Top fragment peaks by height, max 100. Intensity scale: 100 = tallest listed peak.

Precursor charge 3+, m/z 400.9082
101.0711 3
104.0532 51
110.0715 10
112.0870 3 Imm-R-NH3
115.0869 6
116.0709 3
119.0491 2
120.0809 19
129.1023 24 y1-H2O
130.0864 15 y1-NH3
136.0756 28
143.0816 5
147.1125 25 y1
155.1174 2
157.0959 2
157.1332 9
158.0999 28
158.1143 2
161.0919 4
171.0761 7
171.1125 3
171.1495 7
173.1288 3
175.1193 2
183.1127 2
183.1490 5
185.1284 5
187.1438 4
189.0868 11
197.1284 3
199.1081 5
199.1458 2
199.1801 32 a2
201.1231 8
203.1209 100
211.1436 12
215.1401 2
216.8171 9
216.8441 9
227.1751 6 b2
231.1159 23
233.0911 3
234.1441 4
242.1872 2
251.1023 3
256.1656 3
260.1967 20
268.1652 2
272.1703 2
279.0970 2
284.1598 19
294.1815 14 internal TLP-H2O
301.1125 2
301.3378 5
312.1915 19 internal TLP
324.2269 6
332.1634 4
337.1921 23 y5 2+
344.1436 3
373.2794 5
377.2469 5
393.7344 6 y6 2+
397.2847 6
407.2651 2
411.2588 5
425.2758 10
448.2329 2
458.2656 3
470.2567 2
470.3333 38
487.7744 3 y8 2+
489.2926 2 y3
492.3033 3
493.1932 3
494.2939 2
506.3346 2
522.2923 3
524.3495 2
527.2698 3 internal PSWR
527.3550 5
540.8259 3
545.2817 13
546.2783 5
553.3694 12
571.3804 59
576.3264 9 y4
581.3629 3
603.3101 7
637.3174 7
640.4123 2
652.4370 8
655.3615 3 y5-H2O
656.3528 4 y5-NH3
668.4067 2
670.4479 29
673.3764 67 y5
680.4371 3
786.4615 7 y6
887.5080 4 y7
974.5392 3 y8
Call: IISTLPSWRK, near certain, 99%
PTMs: none
Molecular formula: C56H93N15O14
Monoisotopic mass: 1199.7026 Da
Mass error: +0.1 ppm
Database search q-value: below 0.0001
Protein: Death-associated protein kinase 1 (Dapk1, Q80YE7)
Protein's organism: Mus musculus
Neutral mass: 1199.703 Da
Residues whose order the peaks leave open: W8-R9
Probably co-isolated: MVTPLIK, charge 2, m/z 401.25; its peaks: b2 231.1159, y2 260.1967, b3 332.1634, y3 373.2794, y4 470.3333, y5 571.3804, y6 670.4479

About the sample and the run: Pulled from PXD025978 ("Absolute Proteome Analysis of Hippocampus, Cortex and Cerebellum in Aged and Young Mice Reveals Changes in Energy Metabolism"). The origin of the sample is Mus musculus. Conditions of this sample: strain: C57BL/10J; extract: SDS lysate, MED FASP LysC and trypsin digest. Digest: trypsin. The mass spectrometer used was Q Exactive HF, with HCD as the fragmentation method.